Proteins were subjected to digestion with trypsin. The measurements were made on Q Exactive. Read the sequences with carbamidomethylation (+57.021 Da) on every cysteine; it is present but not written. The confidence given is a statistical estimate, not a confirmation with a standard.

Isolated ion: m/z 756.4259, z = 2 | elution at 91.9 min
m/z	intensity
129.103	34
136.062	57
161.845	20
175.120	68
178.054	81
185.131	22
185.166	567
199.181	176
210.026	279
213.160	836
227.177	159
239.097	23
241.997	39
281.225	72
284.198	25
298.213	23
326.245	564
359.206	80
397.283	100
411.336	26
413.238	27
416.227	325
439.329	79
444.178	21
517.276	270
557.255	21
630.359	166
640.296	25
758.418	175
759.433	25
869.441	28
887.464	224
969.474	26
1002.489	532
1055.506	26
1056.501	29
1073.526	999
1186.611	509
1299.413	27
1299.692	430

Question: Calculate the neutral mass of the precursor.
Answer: That works out to 1510.837 Da: (m/z − 1.00728) × 2.

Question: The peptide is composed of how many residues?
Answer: 14 residues in total.

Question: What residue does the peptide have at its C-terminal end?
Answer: Arginine, symbol R.

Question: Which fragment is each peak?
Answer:
- 175.120: y1
- 359.206: y3
- 416.227: y4
- 517.276: y5
- 630.359: y6
- 758.418: y7
- 887.464: y8
- 1002.489: y9
- 1073.526: y10
- 1186.611: y11
- 1299.692: y12
- 213.160: b2
- 326.245: b3
- 439.329: b4
- 1055.506: y10-H2O
- 1056.501: y10-NH3
- 185.166: a2
- 411.336: a4
- 185.131: int LA
- 199.181: int LL-CO
- 227.177: int LL
- 298.213: int LLA
- 397.283: int VLLA
- 413.238: int LLAD

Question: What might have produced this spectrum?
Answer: IVLLADEQLTGPSR
Conf.: firm

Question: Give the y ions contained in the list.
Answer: y1, y3, y4, y5, y6, y7, y8, y9, y10, y11 and y12.

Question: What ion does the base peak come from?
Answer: Ion: y10. m/z: 1073.526. Corresponds to the last 10 residues (ADEQLTGPSR), charge 1+.

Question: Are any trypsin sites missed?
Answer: None were missed.